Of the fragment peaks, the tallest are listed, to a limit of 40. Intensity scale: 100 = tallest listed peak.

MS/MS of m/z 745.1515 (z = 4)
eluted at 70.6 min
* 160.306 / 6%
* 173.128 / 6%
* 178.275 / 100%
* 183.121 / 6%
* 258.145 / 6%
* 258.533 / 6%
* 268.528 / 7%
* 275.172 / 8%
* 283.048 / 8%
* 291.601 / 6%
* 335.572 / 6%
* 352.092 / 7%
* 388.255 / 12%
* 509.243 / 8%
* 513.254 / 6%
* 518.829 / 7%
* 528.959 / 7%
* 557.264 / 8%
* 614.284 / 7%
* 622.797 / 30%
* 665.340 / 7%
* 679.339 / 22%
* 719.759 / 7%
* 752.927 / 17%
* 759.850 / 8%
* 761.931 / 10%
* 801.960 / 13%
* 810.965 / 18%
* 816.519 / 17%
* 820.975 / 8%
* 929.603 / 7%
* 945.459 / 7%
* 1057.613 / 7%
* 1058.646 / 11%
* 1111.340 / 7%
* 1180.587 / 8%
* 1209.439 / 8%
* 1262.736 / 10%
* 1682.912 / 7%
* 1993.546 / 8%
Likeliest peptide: no confident match
Observed mass: 2976.577 Da

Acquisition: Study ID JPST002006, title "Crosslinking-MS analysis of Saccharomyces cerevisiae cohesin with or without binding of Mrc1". The sample was obtained from Saccharomyces cerevisiae. Experimental condition: material: purified proteins (cohesin, Tof1-Csm3, Chl1); treatment: with Mrc1; extract: size exclusion chromatography crosslink enrichment; fraction: SEC fraction 7. Proteins were proteolysed with trypsin. The measurements were made on Orbitrap Fusion Lumos.